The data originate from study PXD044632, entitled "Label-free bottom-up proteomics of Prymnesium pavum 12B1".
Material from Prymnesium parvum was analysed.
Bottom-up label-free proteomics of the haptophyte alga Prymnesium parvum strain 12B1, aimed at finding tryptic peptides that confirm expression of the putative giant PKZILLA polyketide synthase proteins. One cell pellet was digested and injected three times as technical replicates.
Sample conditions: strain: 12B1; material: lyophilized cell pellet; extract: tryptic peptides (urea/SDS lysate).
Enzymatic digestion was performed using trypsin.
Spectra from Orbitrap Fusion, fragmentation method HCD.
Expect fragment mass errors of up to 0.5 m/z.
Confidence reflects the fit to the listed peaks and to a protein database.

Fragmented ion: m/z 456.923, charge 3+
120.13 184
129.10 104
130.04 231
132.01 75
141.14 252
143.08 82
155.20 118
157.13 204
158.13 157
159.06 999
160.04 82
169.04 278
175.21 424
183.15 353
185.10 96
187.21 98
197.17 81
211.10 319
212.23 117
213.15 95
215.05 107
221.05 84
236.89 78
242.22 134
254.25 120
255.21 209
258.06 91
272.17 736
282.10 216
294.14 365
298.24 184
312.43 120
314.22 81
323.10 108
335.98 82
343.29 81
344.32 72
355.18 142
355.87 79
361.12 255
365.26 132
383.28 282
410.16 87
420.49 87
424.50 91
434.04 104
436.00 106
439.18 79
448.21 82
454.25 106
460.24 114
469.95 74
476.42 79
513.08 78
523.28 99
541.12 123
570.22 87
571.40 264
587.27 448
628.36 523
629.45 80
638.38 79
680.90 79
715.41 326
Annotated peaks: {"a2+": 141.14, "y1-H2O+": 157.13, "immonium W": 159.06, "b2+": 169.04, "y1+": 175.21, "a3+ or y2-H2O+": 254.25, "y2+": 272.17, "b3+": 282.10, "b4-H2O+": 365.26, "b4+": 383.28, "b5+": 454.25, "y4+": 571.40, "y5+": 628.36, "y5+ isotope": 629.45, "y6+": 715.41}
Candidate sequences:
  APITASLSGLWPR	0.99
Chemical formula: C63H101N17O17; Monoisotopic mass: 1367.7561 Da; Backbone bonds with an ion: 9 of 12; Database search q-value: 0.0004; From protein: Uncharacterized protein (AB1Y20_005533, A0AB34J6U4); Organism: Prymnesium parvum; Observed mass: 1367.747 Da; Residues the ladder does not order: A1-P2, S6-L7, L10-W11